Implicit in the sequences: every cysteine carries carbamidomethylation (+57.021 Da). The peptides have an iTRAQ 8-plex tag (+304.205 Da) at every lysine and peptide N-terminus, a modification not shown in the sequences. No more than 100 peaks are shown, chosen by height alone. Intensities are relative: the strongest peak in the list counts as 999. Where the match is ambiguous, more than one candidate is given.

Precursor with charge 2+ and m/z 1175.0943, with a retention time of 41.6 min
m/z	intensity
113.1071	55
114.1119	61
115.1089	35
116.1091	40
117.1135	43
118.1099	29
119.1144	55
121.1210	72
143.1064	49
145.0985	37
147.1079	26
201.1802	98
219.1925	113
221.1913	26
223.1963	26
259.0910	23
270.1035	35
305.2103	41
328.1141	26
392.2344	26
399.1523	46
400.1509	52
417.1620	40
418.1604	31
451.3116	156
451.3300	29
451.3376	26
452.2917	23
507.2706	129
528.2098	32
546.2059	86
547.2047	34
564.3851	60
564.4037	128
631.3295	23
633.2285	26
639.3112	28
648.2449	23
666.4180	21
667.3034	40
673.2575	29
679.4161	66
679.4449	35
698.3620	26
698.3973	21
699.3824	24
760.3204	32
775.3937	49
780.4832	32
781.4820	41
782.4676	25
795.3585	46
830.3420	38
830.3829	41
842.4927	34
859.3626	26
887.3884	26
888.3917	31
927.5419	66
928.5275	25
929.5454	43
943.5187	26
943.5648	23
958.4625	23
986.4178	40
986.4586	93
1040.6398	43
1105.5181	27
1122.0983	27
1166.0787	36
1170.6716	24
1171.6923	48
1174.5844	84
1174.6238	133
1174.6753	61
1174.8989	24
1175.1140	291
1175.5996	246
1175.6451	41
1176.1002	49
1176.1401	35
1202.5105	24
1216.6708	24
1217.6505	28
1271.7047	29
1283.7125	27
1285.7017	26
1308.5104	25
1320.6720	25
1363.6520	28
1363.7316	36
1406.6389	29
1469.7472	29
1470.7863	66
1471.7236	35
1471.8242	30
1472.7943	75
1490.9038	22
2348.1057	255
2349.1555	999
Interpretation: SDCYGVFCLTYDLK
Certainty: 99%
Modified residues: only the fixed ones
Calculated monoisotopic mass: 2348.1642 Da
Error: +4.2 ppm
Share of listed intensity explained: 18%
Cleavages seen: 7 of 13
Fragment ions:
* 113.11 = reporter
* 114.11 = reporter
* 115.11 = reporter
* 116.11 = reporter
* 117.11 = reporter
* 118.11 = reporter
* 119.11 = reporter
* 121.12 = reporter
* 305.21 = cleaved tag
* 507.27 = b2
* 564.40 = y2
* 639.31 = a3
* 667.30 = b3
* 842.49 = y4
* 887.39 = b5
* 958.46 = a6
* 986.46 = b6
* 1166.08 = prec-18(2+)
* 1363.73 = y8
* 1406.64 = b9

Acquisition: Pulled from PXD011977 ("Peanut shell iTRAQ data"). In terms of species, the sample is from Arachis hypogaea. Sample details: run type: fraction series; material: shell; extract: high-pH reversed-phase peptide fraction; itraq channels: mixed treatment conditions. Proteolysis: trypsin. The measurements were made on TripleTOF 5600.